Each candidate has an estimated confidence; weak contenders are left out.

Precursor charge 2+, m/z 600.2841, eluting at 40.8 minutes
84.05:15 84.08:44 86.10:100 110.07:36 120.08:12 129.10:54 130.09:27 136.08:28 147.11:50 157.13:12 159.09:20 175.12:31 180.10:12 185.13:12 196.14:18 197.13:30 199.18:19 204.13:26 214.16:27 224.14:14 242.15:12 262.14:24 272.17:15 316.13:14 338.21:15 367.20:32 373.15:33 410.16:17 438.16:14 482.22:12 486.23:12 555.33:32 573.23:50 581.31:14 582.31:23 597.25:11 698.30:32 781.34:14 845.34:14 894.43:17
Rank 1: QLLM[+15.9949]TDDYGK (prob. 99%)
Mods: oxidation on M4
Calculated monoisotopic mass: 1198.5540 Da
Explained intensity: 55%
Bond coverage: 8 of 9
Organism: Drosophila melanogaster
Order taken from the database: Q1-L2
Labelled peaks: 84.05 (Imm-Q-NH3); 84.08 (Imm-K-NH3); 86.10 (Imm-L/I); 129.10 (y1-H2O+); 130.09 (y1-NH3+); 136.08 (Imm-Y); 147.11 (y1+); 204.13 (y2+); 214.16 (a2+); 224.14 (b2-H2O+); 242.15 (b2+); 338.21 (b3-NH3+); 367.20 (y3+); 482.22 (y4+); 597.25 (y5+); 698.30 (y6+); 781.34 (y7-CH4SO+); 845.34 (y7+); 894.43 (y8-CH4SO+)

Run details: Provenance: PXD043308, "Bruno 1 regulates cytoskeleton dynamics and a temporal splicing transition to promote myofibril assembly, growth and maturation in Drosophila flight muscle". organism=Drosophila melanogaster. The sample: material: flight muscle. Cleaved with trypsin. Acquired on Q Exactive HF with HCD.